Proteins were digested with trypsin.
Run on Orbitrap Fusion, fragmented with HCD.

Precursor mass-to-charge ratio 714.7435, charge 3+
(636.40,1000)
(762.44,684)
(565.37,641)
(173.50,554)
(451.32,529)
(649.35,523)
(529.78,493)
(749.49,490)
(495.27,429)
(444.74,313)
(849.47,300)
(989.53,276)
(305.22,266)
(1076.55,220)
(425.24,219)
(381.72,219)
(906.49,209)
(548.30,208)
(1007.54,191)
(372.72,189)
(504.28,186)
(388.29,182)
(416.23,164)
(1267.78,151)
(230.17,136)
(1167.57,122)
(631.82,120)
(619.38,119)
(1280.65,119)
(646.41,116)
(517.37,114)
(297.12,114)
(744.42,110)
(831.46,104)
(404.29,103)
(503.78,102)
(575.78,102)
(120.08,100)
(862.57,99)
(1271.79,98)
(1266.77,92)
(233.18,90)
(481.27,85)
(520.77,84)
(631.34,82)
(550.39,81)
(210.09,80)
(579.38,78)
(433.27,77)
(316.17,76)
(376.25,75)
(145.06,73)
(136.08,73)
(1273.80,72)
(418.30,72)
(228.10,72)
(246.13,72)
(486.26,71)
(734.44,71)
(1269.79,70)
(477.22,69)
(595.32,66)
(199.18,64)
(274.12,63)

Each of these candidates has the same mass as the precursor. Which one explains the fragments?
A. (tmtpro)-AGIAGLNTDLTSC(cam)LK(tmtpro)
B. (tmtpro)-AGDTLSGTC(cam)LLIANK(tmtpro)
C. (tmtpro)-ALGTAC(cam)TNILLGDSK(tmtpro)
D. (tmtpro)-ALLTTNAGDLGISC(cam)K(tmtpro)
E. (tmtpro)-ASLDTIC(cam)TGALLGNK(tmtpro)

Answer: B ((tmtpro)-AGDTLSGTC(cam)LLIANK(tmtpro)). The b and y ion matches total 3 for A, 15 for B, 2 for C, 2 for D and 3 for E.

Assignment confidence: almost certain
Peak annotations:
mz,ion
145.06,SG internal
246.13,C(cam)L-CO internal
274.12,C(cam)L internal
305.22,intact tag
376.25,b1
433.27,b2
451.32,y1
548.30,b3
565.37,y2
619.38,y3-NH3
631.34,b4-H2O
636.40,y3
649.35,b4
734.44,a5
744.42,b5-H2O
749.49,y4
762.44,b5
831.46,b6-H2O
849.47,b6
862.57,y5
906.49,b7
989.53,b8-H2O
1007.54,b8
1167.57,b9
1280.65,b10